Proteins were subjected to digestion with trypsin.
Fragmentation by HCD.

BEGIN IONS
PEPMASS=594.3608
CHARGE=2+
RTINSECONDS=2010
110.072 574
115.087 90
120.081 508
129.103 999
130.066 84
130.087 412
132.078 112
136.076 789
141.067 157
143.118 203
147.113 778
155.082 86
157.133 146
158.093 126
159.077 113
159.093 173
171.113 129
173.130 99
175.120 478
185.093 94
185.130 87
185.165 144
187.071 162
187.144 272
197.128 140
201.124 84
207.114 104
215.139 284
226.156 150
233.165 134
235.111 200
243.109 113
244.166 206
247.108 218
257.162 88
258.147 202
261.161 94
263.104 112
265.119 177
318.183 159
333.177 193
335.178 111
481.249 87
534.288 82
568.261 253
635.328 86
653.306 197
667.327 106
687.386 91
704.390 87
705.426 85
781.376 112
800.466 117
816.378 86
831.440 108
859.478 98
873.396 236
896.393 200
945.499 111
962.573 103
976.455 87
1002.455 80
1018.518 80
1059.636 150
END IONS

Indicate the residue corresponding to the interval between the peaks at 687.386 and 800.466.
It works out to 113.080, which fits leucine or isoleucine (L/I) (residue mass 113.084).

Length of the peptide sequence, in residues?
It has 11 residues.

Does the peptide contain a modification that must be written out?
No, there is none to report.

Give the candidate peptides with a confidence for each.
KPSVAGFLLQK
Certainty: 99%

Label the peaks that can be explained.
147.113 y(1) +K; 705.426 y(6); 962.573 y(9) +SVA; 1059.636 y(10) +P; 226.156 b(2) +KP; 687.386 b(7); 800.466 b(8) +L; 129.103 y(1)-H2O; 130.087 y(1)-NH3; 257.162 y(2)-H2O; 258.147 y(2)-NH3; 318.183 GFL internal; 120.081 imm(F)

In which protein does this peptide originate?
Phosphoglycerate kinase, chloroplastic (P12782), residues 239 to 249 (shared; other genes: 6).

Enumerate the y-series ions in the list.
y1, y6, y9 and y10.

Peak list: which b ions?
b2, b7 and b8.